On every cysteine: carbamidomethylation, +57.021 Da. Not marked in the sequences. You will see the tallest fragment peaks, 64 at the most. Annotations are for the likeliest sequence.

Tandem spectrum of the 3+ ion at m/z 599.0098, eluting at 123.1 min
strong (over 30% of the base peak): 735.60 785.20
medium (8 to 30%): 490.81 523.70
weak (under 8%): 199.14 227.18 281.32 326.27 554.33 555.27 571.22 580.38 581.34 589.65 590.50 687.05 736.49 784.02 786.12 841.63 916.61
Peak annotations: a2 (199.14) | b2 (227.18) | b3 (326.27) | y13(3+) (490.81) | y4 (554.33) | y4 isotope (555.27) | y12(2+) (687.05) | y13(2+) (735.60) | y14(2+) (785.20) | y15(2+) (841.63)
Top hit: ILVPPIVHAVSDPFYK
Reliability: 90%
Monoisotopic mass: 1794.0080 Da; Mass error: -0.2 ppm; Share of listed intensity explained: 86%; Bonds covered: 5 of 15; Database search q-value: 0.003; Stretches of unproven order: P5-D12, P13-K16

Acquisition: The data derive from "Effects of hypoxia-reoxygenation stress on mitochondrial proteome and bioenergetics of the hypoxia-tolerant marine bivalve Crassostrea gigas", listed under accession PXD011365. The sample was prepared from Magallana gigas. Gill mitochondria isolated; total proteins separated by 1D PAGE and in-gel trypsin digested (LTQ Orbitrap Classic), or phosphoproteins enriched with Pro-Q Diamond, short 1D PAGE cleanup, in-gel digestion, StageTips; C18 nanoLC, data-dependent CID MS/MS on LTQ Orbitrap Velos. Recorded for this sample: material: gill mitochondria; extract: phosphoprotein-enriched mitochondrial proteins. Proteolysis: trypsin. Fragmentation was carried out by CID. Expect fragment mass errors of up to 0.5 m/z.